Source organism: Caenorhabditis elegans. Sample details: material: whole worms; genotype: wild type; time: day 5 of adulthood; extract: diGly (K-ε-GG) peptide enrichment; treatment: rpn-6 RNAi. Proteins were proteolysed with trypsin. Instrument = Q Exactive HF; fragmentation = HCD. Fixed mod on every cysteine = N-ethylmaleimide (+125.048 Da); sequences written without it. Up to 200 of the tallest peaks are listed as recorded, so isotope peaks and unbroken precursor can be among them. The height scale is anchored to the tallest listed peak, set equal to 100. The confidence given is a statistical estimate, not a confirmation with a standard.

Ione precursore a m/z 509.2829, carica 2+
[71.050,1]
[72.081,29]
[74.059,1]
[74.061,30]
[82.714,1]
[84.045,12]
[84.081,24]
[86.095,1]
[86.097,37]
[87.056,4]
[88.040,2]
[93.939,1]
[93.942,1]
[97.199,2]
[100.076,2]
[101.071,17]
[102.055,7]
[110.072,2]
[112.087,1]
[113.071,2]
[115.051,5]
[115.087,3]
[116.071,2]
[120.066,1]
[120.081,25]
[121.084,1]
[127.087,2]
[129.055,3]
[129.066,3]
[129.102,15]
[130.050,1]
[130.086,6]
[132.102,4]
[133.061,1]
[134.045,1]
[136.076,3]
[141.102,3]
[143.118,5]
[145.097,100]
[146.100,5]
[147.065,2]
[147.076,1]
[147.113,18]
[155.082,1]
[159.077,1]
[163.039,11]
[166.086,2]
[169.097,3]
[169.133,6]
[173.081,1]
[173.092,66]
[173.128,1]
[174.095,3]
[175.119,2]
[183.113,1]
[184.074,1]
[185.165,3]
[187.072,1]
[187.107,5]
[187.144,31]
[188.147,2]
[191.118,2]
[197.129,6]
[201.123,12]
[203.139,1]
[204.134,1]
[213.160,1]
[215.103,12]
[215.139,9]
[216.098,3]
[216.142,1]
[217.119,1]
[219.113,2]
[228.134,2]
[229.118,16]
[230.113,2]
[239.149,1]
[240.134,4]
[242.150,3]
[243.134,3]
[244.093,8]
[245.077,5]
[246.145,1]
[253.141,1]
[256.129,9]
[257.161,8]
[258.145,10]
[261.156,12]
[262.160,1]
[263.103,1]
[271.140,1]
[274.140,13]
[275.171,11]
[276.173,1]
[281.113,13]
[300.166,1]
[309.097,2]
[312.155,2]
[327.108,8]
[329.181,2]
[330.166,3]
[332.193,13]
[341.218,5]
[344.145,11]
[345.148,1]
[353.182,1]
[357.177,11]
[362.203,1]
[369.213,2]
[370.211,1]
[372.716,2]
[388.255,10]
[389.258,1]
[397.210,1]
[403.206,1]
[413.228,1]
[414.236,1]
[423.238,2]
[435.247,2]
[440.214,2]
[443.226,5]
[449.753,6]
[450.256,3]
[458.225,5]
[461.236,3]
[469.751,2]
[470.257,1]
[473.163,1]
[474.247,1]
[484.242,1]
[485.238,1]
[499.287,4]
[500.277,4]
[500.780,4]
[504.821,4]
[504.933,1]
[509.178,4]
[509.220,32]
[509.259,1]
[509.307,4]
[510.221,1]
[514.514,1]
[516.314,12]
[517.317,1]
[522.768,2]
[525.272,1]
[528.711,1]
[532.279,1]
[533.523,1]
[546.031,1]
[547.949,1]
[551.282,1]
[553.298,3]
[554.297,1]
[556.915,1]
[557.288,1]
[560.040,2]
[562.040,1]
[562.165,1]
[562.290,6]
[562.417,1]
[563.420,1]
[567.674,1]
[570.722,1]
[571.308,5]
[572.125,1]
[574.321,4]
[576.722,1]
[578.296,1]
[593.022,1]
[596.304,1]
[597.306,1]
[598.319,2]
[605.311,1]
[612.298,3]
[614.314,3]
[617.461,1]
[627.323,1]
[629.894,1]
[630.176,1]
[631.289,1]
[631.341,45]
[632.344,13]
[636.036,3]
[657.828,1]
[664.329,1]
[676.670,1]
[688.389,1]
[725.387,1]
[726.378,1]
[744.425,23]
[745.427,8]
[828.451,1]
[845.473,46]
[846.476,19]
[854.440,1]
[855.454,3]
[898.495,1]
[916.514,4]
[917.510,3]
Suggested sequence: TATIDQLQK (very high)
Precursor error: +1.0 ppm; Explained intensity: 64%; Bond coverage: 8 of 8; From protein: Paramyosin (unc-15, P10567); Residues: 159-167; Taxon: Caenorhabditis elegans; Precursor neutral mass: 1016.551 Da
Ions assigned: y(1) 147.11, y(2) 275.17, y(3) 388.26, y(4) 516.31, y(5) 631.34, y(6) 744.43, y(6) 2+ 372.72, y(7) 845.47, y(7) 2+ 423.24, y(8) 916.51, b(2) 173.09, b(3) 274.14, y(1)-H2O 129.10, y(1)-NH3 130.09, y(2)-H2O 257.16, y(2)-NH3 258.15, y(4)-NH3 499.29, y(5)-NH3 614.31, y(7)-NH3 828.45, y(7)-H2O 2+ 414.24, y(8)-H2O 898.50, y(8)-H2O 2+ 449.75, b(2)-H2O 155.08, b(3)-H2O 256.13, b(4)-H2O 369.21, b(5)-H2O 484.24, b(6)-H2O 612.30, b(7)-H2O 725.39, a(1) 74.06, a(2) 145.10, a(3) 246.15, p-H2O 2+ 500.28, TI-CO internal 187.14, TI-H2O internal 197.13, ID-CO internal 201.12, TI internal 215.14, DQ-CO internal 216.10, ID internal 229.12, QL internal 242.15, DQ internal 244.09, TID-H2O internal 312.16, TID internal 330.17, IDQ internal 357.18, QLQ internal 370.21, TIDQ internal 458.23, DQLQ internal 485.24, imm(Q-NH3) 84.05, imm(K-NH3) 84.08, imm(L/I) 86.10, imm(D) 88.04, imm(Q) 101.07, a(2) isotope 146.10, b(2) isotope 174.10, TI-CO internal isotope 188.15, TI internal isotope 216.14, y(2) isotope 276.17, y(3) isotope 389.26, y(8)-H2O 2+ isotope 450.26, p-H2O 2+ isotope 500.78, y(4) isotope 517.32, y(5) isotope 632.34, y(6) isotope 745.43, y(7) isotope 846.48, y(8) isotope 917.51